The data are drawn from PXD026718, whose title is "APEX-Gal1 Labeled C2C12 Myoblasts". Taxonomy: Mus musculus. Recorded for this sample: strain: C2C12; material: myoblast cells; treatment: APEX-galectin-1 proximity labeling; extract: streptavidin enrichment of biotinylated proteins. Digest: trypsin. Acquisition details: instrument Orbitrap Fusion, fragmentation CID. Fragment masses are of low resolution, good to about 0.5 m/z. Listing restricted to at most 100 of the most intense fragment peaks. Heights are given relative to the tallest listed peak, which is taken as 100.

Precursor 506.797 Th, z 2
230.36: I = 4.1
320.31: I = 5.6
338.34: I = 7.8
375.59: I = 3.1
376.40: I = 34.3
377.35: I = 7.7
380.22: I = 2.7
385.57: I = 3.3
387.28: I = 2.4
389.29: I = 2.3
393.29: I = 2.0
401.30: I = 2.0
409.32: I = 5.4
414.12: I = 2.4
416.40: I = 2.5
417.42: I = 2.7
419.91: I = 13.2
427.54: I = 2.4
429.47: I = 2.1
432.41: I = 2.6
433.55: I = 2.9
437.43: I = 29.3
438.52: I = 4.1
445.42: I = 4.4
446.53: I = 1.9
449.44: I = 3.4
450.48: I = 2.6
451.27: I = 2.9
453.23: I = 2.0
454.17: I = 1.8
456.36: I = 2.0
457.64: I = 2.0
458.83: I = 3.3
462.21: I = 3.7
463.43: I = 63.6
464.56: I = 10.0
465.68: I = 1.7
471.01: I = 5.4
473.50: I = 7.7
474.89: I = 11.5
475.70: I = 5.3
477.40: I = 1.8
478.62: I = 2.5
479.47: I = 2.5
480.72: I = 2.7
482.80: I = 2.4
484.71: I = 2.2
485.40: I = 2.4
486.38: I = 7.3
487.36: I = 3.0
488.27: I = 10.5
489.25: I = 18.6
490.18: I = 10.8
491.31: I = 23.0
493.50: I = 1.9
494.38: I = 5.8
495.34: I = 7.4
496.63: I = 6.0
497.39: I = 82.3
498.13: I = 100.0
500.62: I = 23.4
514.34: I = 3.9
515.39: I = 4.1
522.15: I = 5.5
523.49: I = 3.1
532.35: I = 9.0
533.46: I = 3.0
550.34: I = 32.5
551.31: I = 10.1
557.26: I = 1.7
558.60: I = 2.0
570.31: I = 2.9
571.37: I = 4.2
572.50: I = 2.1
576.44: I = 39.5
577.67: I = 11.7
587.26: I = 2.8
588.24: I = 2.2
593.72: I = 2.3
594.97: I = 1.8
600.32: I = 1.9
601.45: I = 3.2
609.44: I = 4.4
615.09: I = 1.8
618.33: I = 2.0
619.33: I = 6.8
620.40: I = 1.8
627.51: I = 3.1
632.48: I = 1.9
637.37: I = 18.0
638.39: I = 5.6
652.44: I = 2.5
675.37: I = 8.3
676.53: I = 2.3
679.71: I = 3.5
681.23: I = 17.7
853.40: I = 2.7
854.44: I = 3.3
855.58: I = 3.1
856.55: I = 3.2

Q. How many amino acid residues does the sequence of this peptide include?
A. The peptide has 7 residues.

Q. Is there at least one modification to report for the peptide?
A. Yes. To be listed: a TMT 6/10/11-plex tag on K7.

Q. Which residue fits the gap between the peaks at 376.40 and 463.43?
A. The spacing comes out at 87.03. That corresponds to serine (S), residue mass 87.03.

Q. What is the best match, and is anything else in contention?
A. SSYVLSK(tmt)
How sure: 0.95

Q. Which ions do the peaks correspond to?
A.
precursor-H2O++	498.13
y2	463.43
y3	576.44
y1	376.40
b5	550.34
b4	437.43
b6	637.37
y5++	419.91
b5 13C	551.31
y2 13C	464.56
b5-H2O	532.35
y1 13C	377.35
b6 13C	638.39
y2-H2O	445.42
b4 13C	438.52
b5-H2O 13C	533.46

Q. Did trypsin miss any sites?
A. Zero missed sites.

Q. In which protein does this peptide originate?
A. Glycerol-3-phosphate dehydrogenase, mitochondrial (Gpd2, Q64521), residues 191 to 197.

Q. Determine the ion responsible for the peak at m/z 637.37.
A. m/z: 637.37 | Ion: b6 | Description: the first 6 residues (SSYVLS), charge 1+

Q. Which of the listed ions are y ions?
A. y1, y2, y3 and y5.